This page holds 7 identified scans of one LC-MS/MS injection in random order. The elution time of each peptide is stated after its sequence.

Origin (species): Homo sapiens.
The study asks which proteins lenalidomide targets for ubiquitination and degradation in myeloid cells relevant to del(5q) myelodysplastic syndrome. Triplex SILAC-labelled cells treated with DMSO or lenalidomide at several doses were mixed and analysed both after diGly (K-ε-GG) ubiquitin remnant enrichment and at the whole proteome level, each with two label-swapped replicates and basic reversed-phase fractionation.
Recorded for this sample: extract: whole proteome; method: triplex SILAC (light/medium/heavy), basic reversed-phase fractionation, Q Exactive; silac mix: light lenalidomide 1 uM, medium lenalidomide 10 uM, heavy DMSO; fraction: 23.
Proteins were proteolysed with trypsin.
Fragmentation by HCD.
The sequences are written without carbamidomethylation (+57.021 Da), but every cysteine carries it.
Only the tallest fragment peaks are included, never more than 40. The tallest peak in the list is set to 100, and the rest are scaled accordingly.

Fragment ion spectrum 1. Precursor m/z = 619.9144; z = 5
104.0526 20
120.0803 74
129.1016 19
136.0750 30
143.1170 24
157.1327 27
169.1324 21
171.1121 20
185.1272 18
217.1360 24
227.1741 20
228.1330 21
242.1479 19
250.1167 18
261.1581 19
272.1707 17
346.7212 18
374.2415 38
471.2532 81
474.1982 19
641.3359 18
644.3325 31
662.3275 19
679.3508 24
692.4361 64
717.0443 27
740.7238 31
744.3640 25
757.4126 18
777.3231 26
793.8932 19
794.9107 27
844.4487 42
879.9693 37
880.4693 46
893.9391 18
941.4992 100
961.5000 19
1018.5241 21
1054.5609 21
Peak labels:
m/z 272.1707: y2 +PR
m/z 644.3325: y5 +DEK
m/z 757.4126: y6 +L
m/z 844.4487: y7 +S
m/z 941.4992: y8 +P
m/z 471.2532: y8++
m/z 794.9107: y13++
m/z 879.9693: y15++ +GI
m/z 961.5000: y16++ +Y
m/z 641.3359: y16+++
m/z 1018.5241: y17++ +N
m/z 679.3508: y17+++
m/z 717.0443: y18+++ +L
m/z 740.7238: y19+++ +A
m/z 474.1982: b4
m/z 777.3231: b7 +MTA
m/z 217.1360: a2
m/z 143.1170: int. AV-CO
m/z 157.1327: int. AL-CO
m/z 171.1121: int. AV
m/z 185.1272: int. AL
m/z 228.1330: int. LN
m/z 242.1479: int. AVA
m/z 104.0526: M immonium
m/z 136.0750: Y immonium
m/z 880.4693: y15++ iso1
Candidates:
1) LMNDMTAVALNYGIYKQDLPSLDEKPR - almost certain
Recorded at 79.6 min

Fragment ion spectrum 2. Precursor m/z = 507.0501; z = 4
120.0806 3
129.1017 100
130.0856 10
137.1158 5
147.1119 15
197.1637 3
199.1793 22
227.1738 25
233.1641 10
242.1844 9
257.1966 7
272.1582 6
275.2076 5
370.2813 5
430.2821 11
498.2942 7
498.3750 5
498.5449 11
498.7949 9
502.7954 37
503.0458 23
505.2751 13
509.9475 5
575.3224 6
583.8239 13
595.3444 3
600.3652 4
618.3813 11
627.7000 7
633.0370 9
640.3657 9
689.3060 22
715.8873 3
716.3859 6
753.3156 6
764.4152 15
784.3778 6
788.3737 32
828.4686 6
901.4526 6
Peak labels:
m/z 147.1119: y1 +K
m/z 275.2076: y2 +K
m/z 618.3813: y5 +ETI
m/z 430.2821: y7++ +LK
m/z 715.8873: y12++
m/z 764.4152: y13++ +P
m/z 509.9475: y13+++
m/z 828.4686: y14++ +K
m/z 595.3444: y15+++ +K
m/z 633.0370: y16+++ +L
m/z 242.1844: b2 +KL
m/z 370.2813: b3 +K
m/z 498.3750: b4 +K
m/z 583.8239: b10++
m/z 640.3657: b11++ +L
m/z 129.1017: y1-H2O
m/z 130.0856: y1-NH3
m/z 257.1966: y2-H2O
m/z 600.3652: y5-H2O
m/z 502.7954: precursor-NH3++++
m/z 503.0458: precursor-NH3++++ iso1
Candidates:
1) KLKKPPTDEELKETIKK - almost certain
Recorded at 23.3 min

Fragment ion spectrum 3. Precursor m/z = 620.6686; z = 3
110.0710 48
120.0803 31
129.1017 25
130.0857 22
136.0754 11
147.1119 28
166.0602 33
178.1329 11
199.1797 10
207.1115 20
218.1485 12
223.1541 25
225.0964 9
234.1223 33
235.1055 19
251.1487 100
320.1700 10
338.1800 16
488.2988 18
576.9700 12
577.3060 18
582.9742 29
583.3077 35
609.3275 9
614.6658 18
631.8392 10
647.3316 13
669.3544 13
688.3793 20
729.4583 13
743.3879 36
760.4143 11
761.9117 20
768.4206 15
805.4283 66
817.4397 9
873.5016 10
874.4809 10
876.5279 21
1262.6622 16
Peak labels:
m/z 147.1119: y1 +K
m/z 218.1485: y2 +A
m/z 729.4583: y6
m/z 876.5279: y7 +F
m/z 488.2988: y8++ +V
m/z 1262.6622: y11 +GDD
m/z 631.8392: y11++
m/z 688.3793: y12++ +L
m/z 761.9117: y13++ +F
m/z 805.4283: y14++ +S
m/z 582.9742: y15+++ +H
m/z 251.1487: b2 +LH
m/z 338.1800: b3 +S
m/z 129.1017: y1-H2O
m/z 130.0857: y1-NH3
m/z 320.1700: b3-H2O
m/z 234.1223: b4-H2O++
m/z 223.1541: a2
m/z 614.6658: precursor-H2O+++
m/z 207.1115: int. SF-CO
m/z 225.0964: int. HS
m/z 235.1055: int. SF
m/z 110.0710: H immonium
m/z 120.0803: F immonium
m/z 583.3077: y15+++ iso1
Candidates:
1) LHSFLGDDVFLRELAK - almost certain
Recorded at 77.6 min

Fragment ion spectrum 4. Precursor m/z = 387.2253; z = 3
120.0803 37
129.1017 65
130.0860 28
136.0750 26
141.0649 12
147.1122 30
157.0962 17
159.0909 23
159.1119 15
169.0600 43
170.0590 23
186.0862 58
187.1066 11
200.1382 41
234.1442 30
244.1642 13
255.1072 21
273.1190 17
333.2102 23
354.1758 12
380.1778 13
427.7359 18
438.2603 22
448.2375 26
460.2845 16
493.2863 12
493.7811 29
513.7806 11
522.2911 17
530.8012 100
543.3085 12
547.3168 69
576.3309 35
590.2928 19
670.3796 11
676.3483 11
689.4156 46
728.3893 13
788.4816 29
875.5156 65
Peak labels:
m/z 147.1122: y1 +K
m/z 234.1442: y2 +S
m/z 333.2102: y3 +V
m/z 448.2375: y4 +D
m/z 576.3309: y5 +K
m/z 689.4156: y6 +L
m/z 788.4816: y7 +V
m/z 875.5156: y8 +S
m/z 438.2603: y8++
m/z 530.8012: y10++ +GQ
m/z 157.0962: b2 +VG
m/z 130.0860: y1-NH3
m/z 493.2863: y9-H2O++
m/z 493.7811: y9-NH3++
m/z 522.2911: y10-NH3++
m/z 354.1758: b4-H2O
m/z 129.1017: a2
m/z 159.1119: int. SV-CO
m/z 186.0862: int. GQ
m/z 187.1066: int. SV
m/z 255.1072: int. GQS-H2O
m/z 273.1190: int. GQS
Candidates:
1) VGQSVLKDVSK - almost certain
Recorded at 28.7 min

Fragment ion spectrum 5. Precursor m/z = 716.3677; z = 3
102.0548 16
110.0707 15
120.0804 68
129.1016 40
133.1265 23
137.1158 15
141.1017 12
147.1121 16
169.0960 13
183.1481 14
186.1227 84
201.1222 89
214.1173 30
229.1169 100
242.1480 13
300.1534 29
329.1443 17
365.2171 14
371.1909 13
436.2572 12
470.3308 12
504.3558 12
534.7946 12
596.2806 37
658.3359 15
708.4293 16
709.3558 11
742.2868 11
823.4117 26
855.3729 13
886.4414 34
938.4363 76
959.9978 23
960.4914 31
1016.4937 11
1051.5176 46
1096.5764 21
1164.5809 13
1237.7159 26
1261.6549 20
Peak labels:
m/z 147.1121: y1 +K
m/z 365.2171: y3 +FA
m/z 436.2572: y4 +A
m/z 596.2806: y5 +C
m/z 823.4117: y7 +NI
m/z 938.4363: y8 +D
m/z 1051.5176: y9 +I
m/z 1261.6549: y11 +PL
m/z 959.9978: y17++
m/z 229.1169: b2 +VE
m/z 300.1534: b3 +A
m/z 371.1909: b4 +A
m/z 886.4414: b8
m/z 1096.5764: b10 +PL
m/z 129.1016: y1-H2O
m/z 201.1222: a2
m/z 102.0548: E immonium
m/z 120.0804: F immonium
m/z 960.4914: y17++ iso1
Candidates:
1) VEAALKNCPLIDNICAFAK - almost certain
Recorded at 77.4 min

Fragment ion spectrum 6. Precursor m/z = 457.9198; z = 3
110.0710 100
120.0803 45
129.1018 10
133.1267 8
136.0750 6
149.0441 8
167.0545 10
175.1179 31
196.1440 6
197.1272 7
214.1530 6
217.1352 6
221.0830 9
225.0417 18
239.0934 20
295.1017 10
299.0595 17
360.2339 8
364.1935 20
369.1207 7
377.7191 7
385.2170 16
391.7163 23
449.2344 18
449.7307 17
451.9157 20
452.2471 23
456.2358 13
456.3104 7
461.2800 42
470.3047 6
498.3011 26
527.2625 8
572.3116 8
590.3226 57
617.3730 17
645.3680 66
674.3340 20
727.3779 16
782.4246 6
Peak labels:
m/z 175.1179: y1 +R
m/z 360.2339: y3 +GK
m/z 461.2800: y4 +T
m/z 590.3226: y5 +E
m/z 727.3779: y6 +H
m/z 364.1935: y6++
m/z 385.2170: b3 +RVE
m/z 498.3011: b4 +I
m/z 645.3680: b5 +F
m/z 782.4246: b6 +H
m/z 391.7163: b6++
m/z 456.2358: b7++ +E
m/z 572.3116: y5-H2O
m/z 120.0803: b2-NH3++
m/z 470.3047: a4
m/z 617.3730: a5
m/z 451.9157: precursor-H2O+++
m/z 452.2471: precursor-NH3+++
m/z 110.0710: H immonium
Candidates:
1) RVEIFHETGKR - almost certain
Recorded at 19.8 min

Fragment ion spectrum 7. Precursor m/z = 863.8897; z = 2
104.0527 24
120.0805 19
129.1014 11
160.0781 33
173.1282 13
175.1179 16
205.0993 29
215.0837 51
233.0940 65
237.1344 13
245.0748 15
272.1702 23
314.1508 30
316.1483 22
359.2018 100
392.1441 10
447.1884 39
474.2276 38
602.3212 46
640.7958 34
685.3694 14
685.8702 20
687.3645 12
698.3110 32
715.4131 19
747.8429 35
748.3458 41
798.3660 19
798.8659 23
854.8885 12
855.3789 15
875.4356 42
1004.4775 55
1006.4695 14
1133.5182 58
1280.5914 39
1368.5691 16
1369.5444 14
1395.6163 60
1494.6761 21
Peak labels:
m/z 175.1179: y1 +R
m/z 272.1702: y2 +P
m/z 359.2018: y3 +S
m/z 474.2276: y4 +D
m/z 602.3212: y5 +K
m/z 875.4356: y7 +CL
m/z 1004.4775: y8 +E
m/z 1133.5182: y9 +E
m/z 1280.5914: y10 +F
m/z 640.7958: y10++
m/z 1395.6163: y11 +D
m/z 698.3110: y11++
m/z 1494.6761: y12 +V
m/z 747.8429: y12++
m/z 798.3660: y13++ +T
m/z 233.0940: b2 +MT
m/z 447.1884: b4 +VD
m/z 1368.5691: b11
m/z 215.0837: b2-H2O
m/z 314.1508: b3-H2O
m/z 205.0993: a2
m/z 854.8885: precursor-H2O++
m/z 855.3789: precursor-NH3++
m/z 316.1483: int. TVD
m/z 392.1441: int. DFE
m/z 104.0527: M immonium
m/z 120.0805: F immonium
m/z 748.3458: y12++ iso1
m/z 798.8659: y13++ iso1
Candidates:
1) MTVDFEECLKDSPR - almost certain
Recorded at 56.9 min